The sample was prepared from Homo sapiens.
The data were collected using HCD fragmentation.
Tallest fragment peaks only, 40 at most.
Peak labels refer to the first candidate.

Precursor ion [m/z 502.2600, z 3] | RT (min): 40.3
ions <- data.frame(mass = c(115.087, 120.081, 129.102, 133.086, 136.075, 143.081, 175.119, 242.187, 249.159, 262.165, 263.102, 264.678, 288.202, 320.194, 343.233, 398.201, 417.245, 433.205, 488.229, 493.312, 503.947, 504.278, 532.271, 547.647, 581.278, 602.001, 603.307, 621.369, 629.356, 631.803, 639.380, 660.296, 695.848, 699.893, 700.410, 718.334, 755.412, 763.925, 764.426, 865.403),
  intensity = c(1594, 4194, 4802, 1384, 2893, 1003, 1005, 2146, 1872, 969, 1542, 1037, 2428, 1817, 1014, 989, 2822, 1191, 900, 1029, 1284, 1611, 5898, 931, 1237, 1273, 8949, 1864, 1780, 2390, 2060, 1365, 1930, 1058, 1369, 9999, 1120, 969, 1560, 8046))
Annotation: 175.119 is y1, 288.202 is y2, 417.245 is y3, 532.271 is y4, 603.307 is y5, 718.334 is y6, 865.403 is y7, 433.205 is y7^2+, 581.278 is y10^2+, 631.803 is y11^2+, 695.848 is y12^2+, 242.187 is b2, 343.233 is b3, 639.380 is b6, 320.194 is b6^2+, 488.229 is y8-18^2+, 493.312 is b5-18, 621.369 is b6-18, 263.102 is internal FD, 398.201 is internal TPAQ, 120.081 is imm. F
Leading candidate: LKTPAQFDADELR via the M+1 peak
Assignment confidence: fairly confident
Formula: C66H106N18O22; Explained intensity: 68%; Source protein: Annexin A1 (ANXA1, P04083); Position in protein: 112-124; Species: Homo sapiens; Measured neutral mass: 1503.758 Da (M+1 peak)